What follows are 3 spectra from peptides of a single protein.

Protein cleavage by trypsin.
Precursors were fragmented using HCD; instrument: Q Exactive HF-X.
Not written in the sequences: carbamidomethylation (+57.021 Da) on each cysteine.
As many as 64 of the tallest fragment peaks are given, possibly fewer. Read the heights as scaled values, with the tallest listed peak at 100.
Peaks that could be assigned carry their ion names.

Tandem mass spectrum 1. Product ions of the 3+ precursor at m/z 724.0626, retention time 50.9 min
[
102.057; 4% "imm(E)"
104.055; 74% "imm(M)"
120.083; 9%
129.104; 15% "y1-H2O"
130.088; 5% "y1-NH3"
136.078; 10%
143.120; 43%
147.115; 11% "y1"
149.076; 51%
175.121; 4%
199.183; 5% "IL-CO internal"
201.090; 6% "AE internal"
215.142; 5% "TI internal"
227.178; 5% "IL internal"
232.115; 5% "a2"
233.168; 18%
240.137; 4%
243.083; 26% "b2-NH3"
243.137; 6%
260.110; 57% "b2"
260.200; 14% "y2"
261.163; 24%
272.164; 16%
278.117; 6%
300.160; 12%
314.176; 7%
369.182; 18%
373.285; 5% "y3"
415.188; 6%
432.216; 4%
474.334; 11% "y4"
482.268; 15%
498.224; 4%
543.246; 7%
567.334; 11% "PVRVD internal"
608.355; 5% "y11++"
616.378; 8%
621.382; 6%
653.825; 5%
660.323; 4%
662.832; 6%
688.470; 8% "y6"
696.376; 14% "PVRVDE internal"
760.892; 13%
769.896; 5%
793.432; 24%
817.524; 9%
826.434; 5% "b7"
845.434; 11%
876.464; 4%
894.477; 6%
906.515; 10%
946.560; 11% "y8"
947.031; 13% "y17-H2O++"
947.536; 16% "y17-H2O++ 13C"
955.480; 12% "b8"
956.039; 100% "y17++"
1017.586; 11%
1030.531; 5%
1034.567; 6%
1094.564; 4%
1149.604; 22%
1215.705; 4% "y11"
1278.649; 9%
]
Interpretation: MQPVRVDEPTAEETITILK, 99%

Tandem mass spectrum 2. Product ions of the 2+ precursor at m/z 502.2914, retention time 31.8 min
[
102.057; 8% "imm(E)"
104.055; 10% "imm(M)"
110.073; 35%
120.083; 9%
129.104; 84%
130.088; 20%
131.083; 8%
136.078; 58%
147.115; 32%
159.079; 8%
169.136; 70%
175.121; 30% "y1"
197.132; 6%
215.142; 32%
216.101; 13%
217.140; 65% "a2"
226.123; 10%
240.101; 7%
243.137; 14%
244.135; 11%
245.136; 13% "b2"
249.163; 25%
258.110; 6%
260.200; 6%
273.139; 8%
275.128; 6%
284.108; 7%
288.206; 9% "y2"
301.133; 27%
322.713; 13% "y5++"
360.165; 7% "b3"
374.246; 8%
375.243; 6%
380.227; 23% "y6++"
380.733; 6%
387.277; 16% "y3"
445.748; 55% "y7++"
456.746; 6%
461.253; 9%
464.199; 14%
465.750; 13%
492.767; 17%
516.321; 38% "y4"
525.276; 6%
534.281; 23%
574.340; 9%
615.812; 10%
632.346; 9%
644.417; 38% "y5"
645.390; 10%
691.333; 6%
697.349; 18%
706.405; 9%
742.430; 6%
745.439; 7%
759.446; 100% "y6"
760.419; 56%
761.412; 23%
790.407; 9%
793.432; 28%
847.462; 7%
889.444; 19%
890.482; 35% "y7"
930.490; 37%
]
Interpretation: LMDKEVIR, 99%

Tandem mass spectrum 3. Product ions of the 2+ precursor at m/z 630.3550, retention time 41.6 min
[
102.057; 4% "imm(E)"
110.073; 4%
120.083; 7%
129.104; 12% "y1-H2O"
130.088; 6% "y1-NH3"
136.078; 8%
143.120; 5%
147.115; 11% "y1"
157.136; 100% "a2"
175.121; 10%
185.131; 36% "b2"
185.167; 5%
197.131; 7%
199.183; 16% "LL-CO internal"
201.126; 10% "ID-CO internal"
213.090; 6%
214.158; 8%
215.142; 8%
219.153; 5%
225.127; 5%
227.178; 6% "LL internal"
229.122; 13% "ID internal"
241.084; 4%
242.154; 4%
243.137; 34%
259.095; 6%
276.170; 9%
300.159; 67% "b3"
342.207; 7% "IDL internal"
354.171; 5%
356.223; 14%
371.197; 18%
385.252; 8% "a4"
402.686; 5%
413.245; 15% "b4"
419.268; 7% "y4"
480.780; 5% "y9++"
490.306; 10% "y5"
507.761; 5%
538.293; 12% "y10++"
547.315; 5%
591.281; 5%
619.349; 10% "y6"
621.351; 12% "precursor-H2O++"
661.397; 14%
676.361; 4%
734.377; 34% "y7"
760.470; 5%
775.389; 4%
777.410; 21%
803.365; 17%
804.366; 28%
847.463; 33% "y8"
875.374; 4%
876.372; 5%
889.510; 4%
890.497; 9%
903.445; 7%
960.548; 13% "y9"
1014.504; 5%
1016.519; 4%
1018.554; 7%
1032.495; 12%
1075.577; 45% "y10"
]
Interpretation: AIDLLDEAGSKK, 99%
Probable co-eluting peptide: AIDAITETAVEK, charge 2, m/z 630.85; its peaks: b4 371.197, y5 547.315, y6 676.361, y7 777.410, y8 890.497

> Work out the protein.
ATP-dependent Clp protease ATP-binding subunit (RAK27_07460, A0AAW9K242, Carnobacterium maltaromaticum).

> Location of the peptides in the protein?
LMDKEVIR (175-182), MQPVRVDEPTAEETITILK (274-292), AIDLLDEAGSKK (331-342).

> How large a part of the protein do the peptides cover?
5% coverage, from 39 of 748 residues.